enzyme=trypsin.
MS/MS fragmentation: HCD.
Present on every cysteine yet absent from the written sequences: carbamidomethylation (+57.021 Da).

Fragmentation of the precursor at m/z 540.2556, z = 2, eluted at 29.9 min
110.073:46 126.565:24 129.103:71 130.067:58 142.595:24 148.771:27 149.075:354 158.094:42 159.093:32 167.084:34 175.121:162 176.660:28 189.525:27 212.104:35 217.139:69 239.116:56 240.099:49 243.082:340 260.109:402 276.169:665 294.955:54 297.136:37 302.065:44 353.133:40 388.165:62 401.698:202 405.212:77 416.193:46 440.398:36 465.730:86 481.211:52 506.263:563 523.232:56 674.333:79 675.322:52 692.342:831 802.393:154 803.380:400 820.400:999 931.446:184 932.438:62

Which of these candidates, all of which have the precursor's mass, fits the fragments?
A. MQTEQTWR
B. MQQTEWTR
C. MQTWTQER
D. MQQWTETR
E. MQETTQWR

Choice D, MQQWTETR. Tally of matched b and y ions: 3 for A, 6 for B, 3 for C, 8 for D and 3 for E.

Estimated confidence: 0.99
Peak labels:
158.094 → y1-17
159.093 → immonium W
175.121 → y1
243.082 → b2-17
260.109 → b2
276.169 → y2
388.165 → b3
401.698 → y6-18(2+)
405.212 → y3
416.193 → QWT internal
465.730 → y7-18(2+)
506.263 → y4
674.333 → y5-18
675.322 → y5-17
692.342 → y5
802.393 → y6-18
803.380 → y6-17
820.400 → y6
931.446 → y7-17